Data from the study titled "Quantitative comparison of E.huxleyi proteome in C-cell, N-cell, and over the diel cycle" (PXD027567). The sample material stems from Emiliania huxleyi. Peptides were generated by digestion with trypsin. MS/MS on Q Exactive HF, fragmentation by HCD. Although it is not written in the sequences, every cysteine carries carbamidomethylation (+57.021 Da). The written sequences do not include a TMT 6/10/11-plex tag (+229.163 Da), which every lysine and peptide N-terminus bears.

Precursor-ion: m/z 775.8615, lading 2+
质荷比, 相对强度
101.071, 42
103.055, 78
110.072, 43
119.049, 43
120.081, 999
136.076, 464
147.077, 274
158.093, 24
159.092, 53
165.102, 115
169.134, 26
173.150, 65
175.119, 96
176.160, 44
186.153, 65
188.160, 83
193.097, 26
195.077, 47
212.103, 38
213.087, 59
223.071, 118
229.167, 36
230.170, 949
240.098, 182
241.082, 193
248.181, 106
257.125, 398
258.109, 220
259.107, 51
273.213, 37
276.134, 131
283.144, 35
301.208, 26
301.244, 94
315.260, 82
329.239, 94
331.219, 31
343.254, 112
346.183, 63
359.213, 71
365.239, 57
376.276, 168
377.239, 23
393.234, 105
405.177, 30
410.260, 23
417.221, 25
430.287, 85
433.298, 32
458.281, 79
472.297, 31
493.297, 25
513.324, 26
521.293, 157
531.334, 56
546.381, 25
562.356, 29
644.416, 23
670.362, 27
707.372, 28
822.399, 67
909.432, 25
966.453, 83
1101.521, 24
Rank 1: YQWDSGYFQQ
Confidence: confident
Not ruled out: none close
Modifications: only the fixed ones; Chemical formula: C70[13C]4H96N15[15N]O21; Theoretical neutral mass: 1549.7040 Da; Precursor error: +2.8 ppm; Bond coverage: 7 of 9; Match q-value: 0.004; From protein: Photosystem II CP47 reaction center protein (psbB, Q4G3C5); Position in protein: 273-282; Taxon: Emiliania huxleyi; Precursor neutral mass: 1549.708 Da
What each peak is: 101.071 (imm(Q)); 120.081 (imm(F)); 136.076 (imm(Y)); 147.077 (y_1); 159.092 (imm(W)); 230.170 (whole tag); 257.125 (y_2-H2O); 258.109 (y_2-NH3); 365.239 (a_1); 393.234 (b_1); 405.177 (y_3-NH3); 493.297 (a_2); 521.293 (b_2); 707.372 (b_3); 822.399 (b_4); 909.432 (b_5); 966.453 (b_6)